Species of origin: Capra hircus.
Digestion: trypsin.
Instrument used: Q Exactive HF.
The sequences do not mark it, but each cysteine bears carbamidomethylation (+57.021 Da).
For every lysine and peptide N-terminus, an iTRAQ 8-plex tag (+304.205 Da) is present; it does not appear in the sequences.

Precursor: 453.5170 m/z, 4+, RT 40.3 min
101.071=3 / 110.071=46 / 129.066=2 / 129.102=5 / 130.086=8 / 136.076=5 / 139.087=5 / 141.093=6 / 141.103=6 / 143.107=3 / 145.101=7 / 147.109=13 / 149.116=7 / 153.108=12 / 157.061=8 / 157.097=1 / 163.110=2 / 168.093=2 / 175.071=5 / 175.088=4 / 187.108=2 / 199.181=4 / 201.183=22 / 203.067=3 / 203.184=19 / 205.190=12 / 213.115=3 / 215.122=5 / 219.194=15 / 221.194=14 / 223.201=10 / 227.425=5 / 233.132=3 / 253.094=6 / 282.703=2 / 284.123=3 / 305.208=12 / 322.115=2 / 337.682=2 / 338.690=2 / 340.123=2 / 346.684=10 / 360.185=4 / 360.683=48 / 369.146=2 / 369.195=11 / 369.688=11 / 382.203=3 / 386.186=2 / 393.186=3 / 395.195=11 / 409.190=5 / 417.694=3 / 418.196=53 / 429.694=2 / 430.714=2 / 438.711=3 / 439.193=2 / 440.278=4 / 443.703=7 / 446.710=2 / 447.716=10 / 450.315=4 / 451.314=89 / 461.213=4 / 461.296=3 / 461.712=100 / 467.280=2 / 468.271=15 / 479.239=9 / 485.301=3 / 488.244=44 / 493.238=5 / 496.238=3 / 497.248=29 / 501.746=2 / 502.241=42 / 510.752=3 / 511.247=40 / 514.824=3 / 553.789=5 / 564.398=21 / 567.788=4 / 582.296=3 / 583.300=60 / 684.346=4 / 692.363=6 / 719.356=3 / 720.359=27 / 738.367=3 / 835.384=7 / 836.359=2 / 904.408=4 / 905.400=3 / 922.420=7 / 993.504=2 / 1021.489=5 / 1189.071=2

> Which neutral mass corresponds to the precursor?
1810.039 Da, found by subtracting 1.00728 from the m/z and multiplying the difference by 4.

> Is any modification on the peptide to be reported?
Yes. Modification(s): deamidation on N4.

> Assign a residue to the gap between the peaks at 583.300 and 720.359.
Subtraction gives 137.059, which matches the residue mass of histidine (H) (137.059).

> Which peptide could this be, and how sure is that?
YDHN(deam)SVLLIK - confident

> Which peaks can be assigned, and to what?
[(110.071, "imm H"), (136.076, "imm Y"), (175.071, "internal-N(deam)S-CO"), (187.108, "internal-SV"), (203.067, "internal-N(deam)S"), (253.094, "internal-DH"), (282.703, "y2²⁺"), (322.115, "internal-HN(deam)S-H2O"), (340.123, "internal-HN(deam)S"), (360.683, "b3²⁺"), (409.190, "b4-H2O²⁺"), (418.196, "b4²⁺"), (439.193, "internal-HN(deam)SV"), (440.278, "a1"), (451.314, "y1"), (461.712, "b5²⁺"), (468.271, "b1"), (502.241, "b6-H2O²⁺"), (511.247, "b6²⁺"), (564.398, "y2"), (567.788, "b7²⁺"), (583.300, "b2"), (692.363, "a3"), (720.359, "b3"), (835.384, "b4"), (904.408, "b5-H2O"), (905.400, "b5-NH3"), (922.420, "b5"), (1021.489, "b6")]

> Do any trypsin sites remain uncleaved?
No missed sites.

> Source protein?
Hemopexin (A0A8C2RCD5), residues 105 to 114; number of other genes with the same peptide: 2.

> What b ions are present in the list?
b1, b2, b3, b4, b5, b6 and b7.

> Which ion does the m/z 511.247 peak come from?
Ion b6²⁺ is the peak at m/z 511.247: the first 6 residues (YDHNSV), charge 2+.